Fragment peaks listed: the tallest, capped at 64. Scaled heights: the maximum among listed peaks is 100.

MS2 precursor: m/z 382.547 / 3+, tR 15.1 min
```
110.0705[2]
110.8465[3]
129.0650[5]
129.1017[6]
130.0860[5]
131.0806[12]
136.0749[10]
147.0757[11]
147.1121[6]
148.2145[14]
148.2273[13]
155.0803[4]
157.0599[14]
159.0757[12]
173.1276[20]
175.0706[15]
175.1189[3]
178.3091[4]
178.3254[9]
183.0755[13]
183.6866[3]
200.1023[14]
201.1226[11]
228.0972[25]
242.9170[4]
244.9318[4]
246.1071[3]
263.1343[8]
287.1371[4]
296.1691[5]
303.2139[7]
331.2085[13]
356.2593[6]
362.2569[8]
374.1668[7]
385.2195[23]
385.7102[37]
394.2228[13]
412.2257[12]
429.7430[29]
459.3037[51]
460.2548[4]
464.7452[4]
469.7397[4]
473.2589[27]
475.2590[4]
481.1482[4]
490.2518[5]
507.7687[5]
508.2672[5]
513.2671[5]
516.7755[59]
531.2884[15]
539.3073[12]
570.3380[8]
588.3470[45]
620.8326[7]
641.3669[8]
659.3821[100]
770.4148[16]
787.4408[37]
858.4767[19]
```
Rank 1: LSSAQAEGVRK, probability 0.50 / ISSAQAEGVRK, probability 0.50
I/L variants: identical fragment masses.
Measured neutral mass: 1144.619 Da
Ions assigned (best match): y1-H2O (129.1017) | y1-NH3 (130.0860) | SA-CO internal (131.0806) | SS-CO internal (147.0757) | y1 (147.1121) | SS-H2O internal (157.0599) | SA internal (159.0757) | a2 (173.1276) | SS internal (175.0706) | AQ internal (200.1023) | b2 (201.1226) | SSA-H2O internal (228.0972) | SSA internal (246.1071) | SAQ internal (287.1371) | y2 (303.2139) | SSAQ internal (374.1668) | y7-H2O^2 (385.2195) | y7-NH3^2 (385.7102) | y7^2 (394.2228) | y8^2 (429.7430) | y4 (459.3037) | y9-NH3^2 (464.7452) | y9^2 (473.2589) | y10-H2O^2 (507.7687) | y10-H2O^2 iso1 (508.2672) | y10^2 (516.7755) | y5-H2O (570.3380) | y5 (588.3470) | y6-H2O (641.3669) | y6 (659.3821) | y7-NH3 (770.4148) | y7 (787.4408) | y8 (858.4767)

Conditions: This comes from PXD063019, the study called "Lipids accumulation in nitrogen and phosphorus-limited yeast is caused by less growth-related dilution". The study covers Yarrowia lipolytica and Rhodotorula toruloides. Recorded for this sample: strain: IFO0880; material: cells; method: label-free data-dependent acquisition, Orbitrap Fusion Lumos. Digest: trypsin. Frag. method: HCD.